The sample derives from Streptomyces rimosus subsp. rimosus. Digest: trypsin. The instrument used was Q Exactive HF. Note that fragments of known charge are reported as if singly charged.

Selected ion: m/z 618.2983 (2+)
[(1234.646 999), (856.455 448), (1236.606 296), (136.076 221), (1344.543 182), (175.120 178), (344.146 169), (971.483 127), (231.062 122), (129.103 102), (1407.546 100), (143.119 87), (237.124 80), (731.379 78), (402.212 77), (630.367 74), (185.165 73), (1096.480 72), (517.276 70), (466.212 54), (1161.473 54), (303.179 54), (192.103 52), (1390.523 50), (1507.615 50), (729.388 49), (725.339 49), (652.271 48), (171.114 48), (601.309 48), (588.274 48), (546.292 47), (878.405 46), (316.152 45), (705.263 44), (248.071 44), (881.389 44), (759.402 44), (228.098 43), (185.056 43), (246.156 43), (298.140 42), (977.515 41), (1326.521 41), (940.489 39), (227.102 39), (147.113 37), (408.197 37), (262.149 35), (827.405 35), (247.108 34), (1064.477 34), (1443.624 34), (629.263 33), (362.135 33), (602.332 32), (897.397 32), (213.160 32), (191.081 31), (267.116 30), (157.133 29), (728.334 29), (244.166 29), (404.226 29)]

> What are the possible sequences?
YTDPELAAEAR (confident)

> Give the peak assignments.
136.076 -> Imm-Y, 175.120 -> y1, 237.124 -> a2, 246.156 -> y2, 247.108 -> b2-H2O, 362.135 -> b3-H2O, 517.276 -> y5, 759.402 -> y7, 856.455 -> y8, 971.483 -> y9

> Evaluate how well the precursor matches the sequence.
Error -0.8 ppm vs. calculated m/z 618.2988.

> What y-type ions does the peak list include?
y1, y2, y5, y7, y8 and y9.

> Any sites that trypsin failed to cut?
No.

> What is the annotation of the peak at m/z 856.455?
At m/z 856.455 the ion is y8, which denotes the last 8 residues (PELAAEAR), charge 1+.